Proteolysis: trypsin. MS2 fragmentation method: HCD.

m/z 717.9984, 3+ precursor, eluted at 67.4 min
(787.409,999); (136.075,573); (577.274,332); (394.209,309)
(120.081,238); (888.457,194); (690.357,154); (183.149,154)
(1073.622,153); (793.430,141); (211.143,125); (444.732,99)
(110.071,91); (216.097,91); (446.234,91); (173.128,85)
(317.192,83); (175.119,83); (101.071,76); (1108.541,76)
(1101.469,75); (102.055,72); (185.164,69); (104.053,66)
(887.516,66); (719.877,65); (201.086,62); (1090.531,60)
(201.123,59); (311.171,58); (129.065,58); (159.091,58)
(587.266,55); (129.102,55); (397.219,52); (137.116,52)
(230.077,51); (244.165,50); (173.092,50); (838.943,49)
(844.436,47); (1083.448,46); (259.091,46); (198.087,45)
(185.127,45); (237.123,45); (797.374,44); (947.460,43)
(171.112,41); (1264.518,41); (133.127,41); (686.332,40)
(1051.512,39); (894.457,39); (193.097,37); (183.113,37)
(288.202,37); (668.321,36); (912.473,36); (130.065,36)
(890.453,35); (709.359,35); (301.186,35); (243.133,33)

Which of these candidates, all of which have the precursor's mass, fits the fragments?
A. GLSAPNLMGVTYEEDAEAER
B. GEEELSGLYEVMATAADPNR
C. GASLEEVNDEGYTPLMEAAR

C, peptide GASLEEVNDEGYTPLMEAAR. Totals of matched b and y ions: 2 for A, 1 for B and 17 for C.

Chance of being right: 0.99
Peak annotations: 101.071 = a2, 102.055 = Imm-E, 104.053 = Imm-M, 129.065 = b2, 136.075 = Imm-Y, 173.092 = EA-CO internal, 173.128 = SL-CO internal, 175.119 = y1, 183.113 = SL-H2O internal, 183.149 = PL-CO internal, 198.087 = b3-H2O, 201.086 = EA internal, 201.123 = SL internal, 211.143 = PL internal, 216.097 = b3, 230.077 = ND internal, 243.133 = LE internal, 259.091 = EE internal, 311.171 = b4-H2O, 317.192 = y3, 394.209 = y7++, 444.732 = y8++, 446.234 = y4, 577.274 = y5, 587.266 = b6, 668.321 = b7-H2O, 686.332 = b7, 690.357 = y6, 787.409 = y7, 888.457 = y8, 1051.512 = y9, 1083.448 = b11-H2O, 1090.531 = y10-H2O, 1101.469 = b11, 1108.541 = y10, 1264.518 = b12